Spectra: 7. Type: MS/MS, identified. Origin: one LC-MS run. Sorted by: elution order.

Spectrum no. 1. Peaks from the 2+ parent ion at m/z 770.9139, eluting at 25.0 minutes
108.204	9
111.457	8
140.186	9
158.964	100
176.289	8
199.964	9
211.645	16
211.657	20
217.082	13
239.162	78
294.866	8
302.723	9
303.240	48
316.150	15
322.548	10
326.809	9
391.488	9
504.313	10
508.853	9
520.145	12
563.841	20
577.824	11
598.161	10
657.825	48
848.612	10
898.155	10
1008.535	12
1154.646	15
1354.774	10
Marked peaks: b2 = 217.082, b3 = 316.150, y11++ = 577.824, b10 = 1008.535, y11 = 1154.646
Call: SEVAPVEKPAPTTSK (fairly high)
Modified residues: none | Theoretical neutral mass: 1539.8144 Da | Mass error: -0.8 ppm | Backbone bonds with an ion: 4 of 14 | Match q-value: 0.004

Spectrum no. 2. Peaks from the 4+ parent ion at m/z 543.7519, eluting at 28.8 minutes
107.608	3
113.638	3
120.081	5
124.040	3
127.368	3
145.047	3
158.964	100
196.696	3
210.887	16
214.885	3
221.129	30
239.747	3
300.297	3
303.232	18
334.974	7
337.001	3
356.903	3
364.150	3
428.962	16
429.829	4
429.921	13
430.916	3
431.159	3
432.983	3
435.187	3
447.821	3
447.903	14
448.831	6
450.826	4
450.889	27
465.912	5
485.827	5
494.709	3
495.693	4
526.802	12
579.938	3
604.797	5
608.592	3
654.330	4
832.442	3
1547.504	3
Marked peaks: imm(F) = 120.081, a2 = 221.129, b3 = 364.150, b4 = 435.187, y15+++ = 579.938, y10++ = 604.797, y11++ = 654.330, y7 = 832.442
Call: TFDAPEGM[+15.9949]VTM[+15.9949]QPNHHISK (fairly high)
Modified residues: oxidation on M8 and oxidation on M11 | Theoretical neutral mass: 2170.9776 Da | Mass error: +0.4 ppm | Backbone bonds with an ion: 5 of 18 | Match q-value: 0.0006

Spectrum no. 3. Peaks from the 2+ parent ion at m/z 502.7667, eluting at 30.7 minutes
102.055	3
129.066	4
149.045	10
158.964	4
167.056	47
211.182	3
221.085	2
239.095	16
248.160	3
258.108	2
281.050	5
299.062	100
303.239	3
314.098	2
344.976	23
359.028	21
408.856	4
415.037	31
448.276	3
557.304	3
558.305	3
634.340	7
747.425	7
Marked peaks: a1 = 102.055, y2 = 248.160, b2 = 258.108, y4 = 448.276, y6 = 634.340, y7 = 747.425
Call: EQLGESITK (fairly high)
Modified residues: none | Theoretical neutral mass: 1003.5186 Da | Mass error: +0.3 ppm | Backbone bonds with an ion: 4 of 8 | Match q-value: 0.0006

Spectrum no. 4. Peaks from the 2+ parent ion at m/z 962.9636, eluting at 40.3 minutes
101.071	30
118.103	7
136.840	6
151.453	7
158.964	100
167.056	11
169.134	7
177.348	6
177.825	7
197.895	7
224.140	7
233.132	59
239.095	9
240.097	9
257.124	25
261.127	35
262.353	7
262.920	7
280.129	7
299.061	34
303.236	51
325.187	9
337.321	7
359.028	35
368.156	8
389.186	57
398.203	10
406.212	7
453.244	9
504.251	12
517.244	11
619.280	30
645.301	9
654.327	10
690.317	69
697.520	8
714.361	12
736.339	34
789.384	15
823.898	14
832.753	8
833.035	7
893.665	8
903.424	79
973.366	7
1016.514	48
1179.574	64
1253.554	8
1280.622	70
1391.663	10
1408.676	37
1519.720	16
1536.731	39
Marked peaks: imm(Q) = 101.071, a2 = 233.132, int QQ = 257.124, b2 = 261.127, b3-CH4SO = 325.187, b3 = 389.186, b4-CH4SO = 453.244, y5 = 504.251, b4 = 517.244, y6 = 619.280, b5 = 645.301, y7 = 690.317, y8 = 789.384, y15-H2O++ = 823.898, y9 = 903.424, y10 = 1016.514, y11 = 1179.574, y12 = 1280.622, y13-NH3 = 1391.663, y13 = 1408.676, y14-NH3 = 1519.720, y14 = 1536.731
Call: M[+15.9949]IQQQTYLNVADNSGAR (high)
Modified residues: oxidation on M1 | Theoretical neutral mass: 1923.9109 Da | Mass error: +0.9 ppm | Backbone bonds with an ion: 11 of 16 | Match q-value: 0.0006

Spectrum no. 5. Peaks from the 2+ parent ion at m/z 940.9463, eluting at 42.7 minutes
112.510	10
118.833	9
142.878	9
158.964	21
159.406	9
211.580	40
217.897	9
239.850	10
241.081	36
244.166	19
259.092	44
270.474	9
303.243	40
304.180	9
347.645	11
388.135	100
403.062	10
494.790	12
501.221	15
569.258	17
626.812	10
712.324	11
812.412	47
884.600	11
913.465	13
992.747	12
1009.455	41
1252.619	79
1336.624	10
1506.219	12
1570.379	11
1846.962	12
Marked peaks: b2-H2O = 241.081, y2 = 244.166, b2 = 259.092, b3 = 388.135, b4 = 501.221, int PVQED = 569.258, y11++ = 626.812, y7 = 812.412, y8 = 913.465, y11 = 1252.619
Call: [+42.0106]-SEELQPNQTPVQEDPK (fairly high)
Modified residues: acetylation on the N-terminus | Theoretical neutral mass: 1879.8800 Da | Mass error: -1.0 ppm | Backbone bonds with an ion: 7 of 15 | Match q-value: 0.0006

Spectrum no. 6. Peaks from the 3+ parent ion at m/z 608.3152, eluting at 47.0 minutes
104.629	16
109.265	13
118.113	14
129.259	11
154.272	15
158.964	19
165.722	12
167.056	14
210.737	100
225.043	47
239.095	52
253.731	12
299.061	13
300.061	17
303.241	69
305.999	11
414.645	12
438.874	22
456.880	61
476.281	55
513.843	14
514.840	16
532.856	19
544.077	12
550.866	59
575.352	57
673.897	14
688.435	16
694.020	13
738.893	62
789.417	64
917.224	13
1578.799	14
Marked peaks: y4 = 476.281, y5 = 575.352, y6 = 688.435, y13++ = 738.893, y14++ = 789.417
Call: SGTTGERPFSDIVTSIR (fairly high)
Modified residues: none | Theoretical neutral mass: 1821.9221 Da | Mass error: +0.9 ppm | Backbone bonds with an ion: 5 of 16 | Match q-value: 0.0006

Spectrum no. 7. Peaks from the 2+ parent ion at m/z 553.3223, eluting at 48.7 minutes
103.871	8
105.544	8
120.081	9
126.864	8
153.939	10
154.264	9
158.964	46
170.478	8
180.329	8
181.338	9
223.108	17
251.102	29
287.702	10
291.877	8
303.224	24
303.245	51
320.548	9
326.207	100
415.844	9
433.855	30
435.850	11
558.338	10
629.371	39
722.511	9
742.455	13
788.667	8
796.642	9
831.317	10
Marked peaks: a2 = 223.108, b2 = 251.102, y5 = 558.338, y6 = 629.371, y7 = 742.455
Call: SYLIAVVANR (fairly high)
Modified residues: none | Theoretical neutral mass: 1104.6291 Da | Mass error: +0.8 ppm | Backbone bonds with an ion: 4 of 9 | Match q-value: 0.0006

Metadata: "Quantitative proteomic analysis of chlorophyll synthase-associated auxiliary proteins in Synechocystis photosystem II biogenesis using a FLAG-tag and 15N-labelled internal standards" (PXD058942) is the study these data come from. The sample material stems from Synechocystis sp. PCC 6803. Conditions of this sample: strain: FLAG-ChlG/ΔchlG/ΔhliC; genotype: FLAG-tagged ChlG, chlG deletion, hliC knockout; material: thylakoid membranes; treatment: high light (300 µmol photons m-2 s-1); time: 2 h high light; medium: BG11; extract: anti-FLAG pulldown of FLAG-ChlG complexes. Proteins were subjected to digestion with trypsin. Spectra from Q Exactive HF.